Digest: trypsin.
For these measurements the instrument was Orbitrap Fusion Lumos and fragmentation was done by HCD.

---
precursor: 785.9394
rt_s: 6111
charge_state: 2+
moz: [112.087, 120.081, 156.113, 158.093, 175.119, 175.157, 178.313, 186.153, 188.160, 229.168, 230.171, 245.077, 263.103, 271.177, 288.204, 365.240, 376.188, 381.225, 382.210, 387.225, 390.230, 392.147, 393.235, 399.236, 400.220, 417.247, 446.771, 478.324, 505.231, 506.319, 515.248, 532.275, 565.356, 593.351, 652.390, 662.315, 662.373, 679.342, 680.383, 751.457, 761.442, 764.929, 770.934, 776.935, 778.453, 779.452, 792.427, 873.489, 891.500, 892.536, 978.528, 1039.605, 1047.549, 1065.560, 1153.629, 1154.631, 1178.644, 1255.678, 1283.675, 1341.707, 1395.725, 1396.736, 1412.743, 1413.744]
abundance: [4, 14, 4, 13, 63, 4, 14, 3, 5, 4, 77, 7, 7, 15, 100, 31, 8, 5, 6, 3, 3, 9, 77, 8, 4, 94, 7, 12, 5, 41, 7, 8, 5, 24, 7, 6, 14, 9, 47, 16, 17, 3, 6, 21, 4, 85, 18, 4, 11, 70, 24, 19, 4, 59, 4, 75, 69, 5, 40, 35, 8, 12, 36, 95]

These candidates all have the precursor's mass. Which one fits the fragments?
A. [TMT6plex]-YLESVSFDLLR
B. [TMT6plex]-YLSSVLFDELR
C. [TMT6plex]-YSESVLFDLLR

B, that is, [TMT6plex]-YLSSVLFDELR. Matches (b and y ions) = 8 for A, 19 for B and 6 for C.

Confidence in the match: 99%
Fragment annotation:
ion	m/z
immonium R-17	112.087
immonium F	120.081
y1-17	158.093
y1	175.119
whole tag	230.171
int. DE	245.077
int. FD	263.103
y2-17	271.177
y2	288.204
a1	365.240
int. LFD	376.188
int. LSSV	387.225
int. FDE	392.147
b1	393.235
y3-18	399.236
y3-17	400.220
y3	417.247
a2	478.324
int. LFDE	505.231
b2	506.319
y4-17	515.248
y4	532.275
a3	565.356
b3	593.351
a4	652.390
y5-17	662.315
b4-18	662.373
y5	679.342
b4	680.383
a5	751.457
b5-18	761.442
prec-18^2	776.935
b5	779.452
y6	792.427
y7-18	873.489
y7	891.500
b6	892.536
y8	978.528
b7	1039.605
y9-18	1047.549
y9	1065.560
b8	1154.631
y10	1178.644
a9	1255.678
b9	1283.675